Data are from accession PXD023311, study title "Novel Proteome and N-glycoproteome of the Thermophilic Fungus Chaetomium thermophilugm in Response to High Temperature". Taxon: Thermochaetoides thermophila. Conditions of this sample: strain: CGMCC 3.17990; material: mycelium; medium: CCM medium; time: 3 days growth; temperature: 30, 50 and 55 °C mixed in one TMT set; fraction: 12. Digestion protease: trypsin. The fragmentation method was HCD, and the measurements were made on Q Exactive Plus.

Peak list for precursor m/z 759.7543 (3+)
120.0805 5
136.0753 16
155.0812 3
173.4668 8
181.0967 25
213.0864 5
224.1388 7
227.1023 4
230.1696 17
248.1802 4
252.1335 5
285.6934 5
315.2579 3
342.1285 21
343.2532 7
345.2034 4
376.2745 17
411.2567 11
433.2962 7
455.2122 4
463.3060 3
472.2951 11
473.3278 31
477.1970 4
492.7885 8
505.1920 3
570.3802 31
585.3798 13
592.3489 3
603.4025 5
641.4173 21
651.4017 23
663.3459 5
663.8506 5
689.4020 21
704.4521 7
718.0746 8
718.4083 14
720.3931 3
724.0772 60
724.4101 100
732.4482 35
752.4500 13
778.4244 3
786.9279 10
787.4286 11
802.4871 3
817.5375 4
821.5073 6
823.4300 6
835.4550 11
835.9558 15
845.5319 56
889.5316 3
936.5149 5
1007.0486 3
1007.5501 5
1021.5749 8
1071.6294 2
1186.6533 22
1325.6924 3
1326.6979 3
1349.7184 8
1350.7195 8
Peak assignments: 120.0805 = imm(F) | 230.1696 = whole tag | 345.2034 = y4++ | 376.2745 = y1 | 463.3060 = y2 | 592.3489 = y3 | 689.4020 = y4 | 802.4871 = y5 | 1021.5749 = b7
Interpretation: [+229.1629]-VIFTTTEPDLELPESK[+229.1629] (probable, 90%)
Monoisotopic mass: 2276.2557 Da
Matched intensity: 10%
Backbone bonds with an ion: 6 of 15
Protein: Ribosome biogenesis protein YTM1 (YTM1, G0SFB5)
Location: 17-32
Protein's organism: Chaetomium thermophilum